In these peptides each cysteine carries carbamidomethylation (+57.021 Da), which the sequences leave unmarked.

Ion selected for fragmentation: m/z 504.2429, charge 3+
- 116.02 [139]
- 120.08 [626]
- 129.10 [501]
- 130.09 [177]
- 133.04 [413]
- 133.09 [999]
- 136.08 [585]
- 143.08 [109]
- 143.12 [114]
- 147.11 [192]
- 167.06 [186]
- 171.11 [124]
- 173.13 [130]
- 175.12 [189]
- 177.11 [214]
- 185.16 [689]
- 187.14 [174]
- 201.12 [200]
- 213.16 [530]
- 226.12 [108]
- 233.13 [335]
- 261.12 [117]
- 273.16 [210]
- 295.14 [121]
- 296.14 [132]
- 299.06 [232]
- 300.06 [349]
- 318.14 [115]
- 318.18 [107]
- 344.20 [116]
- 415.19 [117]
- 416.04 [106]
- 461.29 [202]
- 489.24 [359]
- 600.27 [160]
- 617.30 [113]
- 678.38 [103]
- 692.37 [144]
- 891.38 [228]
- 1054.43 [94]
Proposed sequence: VLFPYGGCQGNGNK (99%)
Modified residues: only the fixed ones
Chemical formula: C66H99N19O20S
Error: +2.3 ppm
Bond coverage: 7 of 13
Organism: Homo sapiens
Neutral mass: 1509.707 Da
Order not shown by the fragments: V1-L2, F3-P4, G6-C8, G10-N11, G12-N13
Assigned peaks: 120.08 is imm. F, 129.10 is y1-H2O, 130.09 is y1-NH3, 133.04 is imm. C(cam), 136.08 is imm. Y, 147.11 is y1, 185.16 is a2, 213.16 is b2, 233.13 is int PY-CO, 261.12 is int PY, 318.14 is int PYG, 318.18 is y3, 415.19 is y4-NH3, 489.24 is y5, 600.27 is y6-NH3, 617.30 is y6, 891.38 is y9, 1054.43 is y10

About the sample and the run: Organism of origin: Homo sapiens. Conditions of this sample: material: urine; clinical group: healthy; extract: protein fraction (ultrafiltration retentate, digested); fraction: fraction 3-5; method: LC-MS/MS, Q Exactive. The spectra were recorded with HCD fragmentation.